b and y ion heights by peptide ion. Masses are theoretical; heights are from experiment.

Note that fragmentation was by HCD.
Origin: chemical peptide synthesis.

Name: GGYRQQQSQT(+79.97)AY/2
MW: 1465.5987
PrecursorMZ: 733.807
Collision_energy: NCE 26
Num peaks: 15
182.081 170 y1
253.118 140 y2
409.699 40 b7(2+)
434.215 210 b4
453.215 60 b8(2+)
517.244 140 b9(2+)
562.191 50 y4
562.273 150 b5
607.751 40 b10(2+)
643.270 170 b11(2+)
649.223 180 y5
690.332 490 b6
818.390 999 b7
905.422 490 b8
1033.481 989 b9

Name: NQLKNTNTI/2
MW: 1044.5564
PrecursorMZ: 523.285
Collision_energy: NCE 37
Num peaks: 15
132.102 390 y1
233.150 460 y2
243.109 999 b2
347.193 10 y3
350.193 20 b6(2+)
356.193 310 b3
457.738 40 b8(2+)
484.288 30 b4
562.283 20 y5
598.331 110 b5
690.378 210 y6
699.378 120 b6
803.462 160 y7
813.421 130 b7
914.469 30 b8

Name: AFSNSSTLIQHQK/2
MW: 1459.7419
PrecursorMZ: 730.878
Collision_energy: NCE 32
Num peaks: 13
147.113 478 y1
219.113 825 b2
275.171 217 y2
306.145 130 b3
412.230 825 y3
540.289 521 y4
621.826 478 y11(2+)
653.373 608 y5
766.457 521 y6
867.505 521 y7
954.537 956 y8
1041.569 999 y9
1242.644 652 y11

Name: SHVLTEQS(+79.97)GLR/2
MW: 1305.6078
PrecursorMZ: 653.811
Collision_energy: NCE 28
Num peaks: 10
175.119 80 y1
225.098 999 b2
324.167 729 b3
345.224 120 y3
437.251 130 b4
538.298 40 b5
610.295 60 y10(2+)
870.372 180 y7
983.456 350 y8
1082.524 290 y9

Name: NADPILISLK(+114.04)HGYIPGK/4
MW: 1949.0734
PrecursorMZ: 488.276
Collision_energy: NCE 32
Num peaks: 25
147.113 170 y1
186.087 120 b2
204.134 110 y2
301.114 70 b3
301.187 999 y3
386.211 80 y7(2+)
398.167 140 b4
405.228 20 y10(3+)
414.271 100 y4
442.922 30 y11(3+)
480.617 20 y12(3+)
507.280 120 y8(2+)
511.251 160 b5
550.663 140 y14(3+)
563.822 80 y9(2+)
607.338 529 y10(2+)
624.335 140 b6
634.356 70 y6
663.880 270 y11(2+)
720.422 370 y12(2+)
771.415 150 y7
776.964 40 y13(2+)
825.490 30 y14(2+)
1013.553 40 y8
1213.669 30 y10

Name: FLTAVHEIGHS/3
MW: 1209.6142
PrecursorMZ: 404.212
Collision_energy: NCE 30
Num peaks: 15
106.050 240 y1
207.111 40 y4(2+)
243.109 220 y2
261.160 200 b2
300.130 250 y3
340.162 859 y6(2+)
389.696 529 y7(2+)
413.214 270 y4
425.214 320 y8(2+)
475.738 999 y9(2+)
532.280 210 y10(2+)
542.257 330 y5
679.316 709 y6
778.384 220 y7
849.421 120 y8

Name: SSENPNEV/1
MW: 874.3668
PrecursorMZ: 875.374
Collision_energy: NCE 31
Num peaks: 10
175.071 60 b2
247.129 20 y2
304.114 40 b3
361.172 100 y3
418.157 150 b4
458.225 999 y4
515.210 70 b5
572.267 50 y5
629.253 40 b6
758.295 110 b7

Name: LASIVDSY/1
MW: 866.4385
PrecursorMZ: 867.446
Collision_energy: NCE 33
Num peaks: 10
182.081 101 y1
185.128 354 b2
269.113 291 y2
272.160 999 b3
384.140 63 y3
385.245 266 b4
483.209 38 y4
484.313 89 b5
596.293 13 y5
599.340 51 b6

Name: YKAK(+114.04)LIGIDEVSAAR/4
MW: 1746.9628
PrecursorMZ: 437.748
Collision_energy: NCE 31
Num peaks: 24
175.119 110 y1
202.616 40 y4(2+)
246.156 130 y2
252.150 10 y5(2+)
292.166 50 b2
317.193 210 y3
359.716 10 b5(2+)
363.203 10 b3
404.225 999 y4
416.258 20 b6(2+)
444.769 30 b7(2+)
501.311 20 b8(2+)
503.294 120 y5
558.824 50 b9(2+)
605.341 40 b4
623.346 20 b10(2+)
632.336 30 y6
718.425 80 b5
747.363 40 y7
831.509 90 b6
888.530 60 b7
917.469 10 y9
1001.614 20 b8
1116.641 20 b9